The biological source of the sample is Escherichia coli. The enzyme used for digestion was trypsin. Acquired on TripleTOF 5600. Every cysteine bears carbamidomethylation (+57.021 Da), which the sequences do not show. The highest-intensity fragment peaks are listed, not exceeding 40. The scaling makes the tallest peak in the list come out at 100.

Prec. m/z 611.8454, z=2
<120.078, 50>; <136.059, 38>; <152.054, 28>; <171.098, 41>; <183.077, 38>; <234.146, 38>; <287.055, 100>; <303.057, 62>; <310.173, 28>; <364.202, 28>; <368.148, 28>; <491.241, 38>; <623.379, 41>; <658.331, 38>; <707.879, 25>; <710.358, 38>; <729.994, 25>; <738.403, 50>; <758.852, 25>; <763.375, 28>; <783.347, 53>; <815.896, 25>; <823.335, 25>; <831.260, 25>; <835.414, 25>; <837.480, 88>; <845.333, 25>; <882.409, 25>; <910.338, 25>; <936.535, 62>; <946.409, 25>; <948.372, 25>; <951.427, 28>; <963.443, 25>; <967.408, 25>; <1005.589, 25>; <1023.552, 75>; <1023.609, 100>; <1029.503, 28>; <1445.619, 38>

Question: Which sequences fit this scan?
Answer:
  AQSVVDYLISK | 90%

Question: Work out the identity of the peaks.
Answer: 837.480 -> y7; 1023.552 -> y9; 936.535 -> y8; 738.403 -> y6; 623.379 -> y5; 183.077 -> b2-NH3; 234.146 -> y2; 763.375 -> b7